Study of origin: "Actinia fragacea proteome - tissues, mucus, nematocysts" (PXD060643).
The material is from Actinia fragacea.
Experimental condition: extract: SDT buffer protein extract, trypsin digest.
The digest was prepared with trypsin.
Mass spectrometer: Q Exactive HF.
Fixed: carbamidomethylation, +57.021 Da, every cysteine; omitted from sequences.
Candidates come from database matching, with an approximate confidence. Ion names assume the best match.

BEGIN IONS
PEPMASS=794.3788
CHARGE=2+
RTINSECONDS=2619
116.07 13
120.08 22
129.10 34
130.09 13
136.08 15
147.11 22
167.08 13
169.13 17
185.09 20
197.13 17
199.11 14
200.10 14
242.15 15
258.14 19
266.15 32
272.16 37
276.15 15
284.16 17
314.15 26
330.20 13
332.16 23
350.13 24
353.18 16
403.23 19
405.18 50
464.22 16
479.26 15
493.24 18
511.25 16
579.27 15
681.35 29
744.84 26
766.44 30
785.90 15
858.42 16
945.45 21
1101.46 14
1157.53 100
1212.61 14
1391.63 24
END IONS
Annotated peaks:
y1 147.11
y2 276.15
y7 858.42
y8 945.45
y10 1157.53
y10^2 579.27
y12 1391.63
y13^2 744.84
b2 197.13
b3 284.16
y1-H2O 129.10
y1-NH3 130.09
y2-H2O 258.14
y8-H2O^2 464.22
b3-H2O 266.15
a2 169.13
internal PS-H2O 167.08
internal PS 185.09
internal PSF-H2O 314.15
internal PSF 332.16
imm F 120.08
Best hit: VPSFPDSPNEIEEK
P(correct): 0.99
Mods: none
Precursor error: -2.1 ppm
Intensity explained: 57%
Cleavages seen: 8 of 13
Protein: Protein phosphatase 1 regulatory subunit 12B (LOC116303719, A0A6P8IQ19)